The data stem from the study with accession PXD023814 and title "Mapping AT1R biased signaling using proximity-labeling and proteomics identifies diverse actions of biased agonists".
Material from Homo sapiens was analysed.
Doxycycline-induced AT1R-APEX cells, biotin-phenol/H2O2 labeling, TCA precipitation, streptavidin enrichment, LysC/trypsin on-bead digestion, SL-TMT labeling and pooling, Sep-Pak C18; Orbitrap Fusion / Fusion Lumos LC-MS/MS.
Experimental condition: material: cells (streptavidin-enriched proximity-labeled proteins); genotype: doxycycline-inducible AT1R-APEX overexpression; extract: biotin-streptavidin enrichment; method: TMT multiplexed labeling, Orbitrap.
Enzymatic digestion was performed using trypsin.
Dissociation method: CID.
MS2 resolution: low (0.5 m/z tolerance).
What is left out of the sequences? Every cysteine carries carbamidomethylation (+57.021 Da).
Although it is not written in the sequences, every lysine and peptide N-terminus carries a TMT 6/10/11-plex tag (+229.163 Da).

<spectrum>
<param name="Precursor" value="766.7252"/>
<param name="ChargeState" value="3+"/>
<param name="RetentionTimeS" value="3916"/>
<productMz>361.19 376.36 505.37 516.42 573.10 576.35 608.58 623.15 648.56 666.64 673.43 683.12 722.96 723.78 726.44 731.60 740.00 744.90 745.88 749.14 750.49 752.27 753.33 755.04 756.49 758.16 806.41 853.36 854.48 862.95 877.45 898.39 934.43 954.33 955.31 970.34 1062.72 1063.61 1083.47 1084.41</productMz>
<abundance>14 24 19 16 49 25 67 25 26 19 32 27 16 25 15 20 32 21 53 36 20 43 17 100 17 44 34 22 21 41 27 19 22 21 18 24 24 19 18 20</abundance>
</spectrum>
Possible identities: {"AYIATQGPLAETTEDFWR": 0.99}
PTMs: only the fixed ones | Elemental formula: C102[13C]4H157N24[15N]O32 | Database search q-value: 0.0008 | Observed mass: 2297.154 Da | Order not fixed by the main ion series: A1-Q6, P8-L9, D15-F16
Fragment matches:
361.19 y2+
573.10 b9++
608.58 b10++
623.15 y4+
683.12 y11++
752.27 y5+
753.33 y5+ M+1
853.36 y6+
877.45 b6+
934.43 b7+
954.33 y7+
1062.72 b17++
1083.47 y8+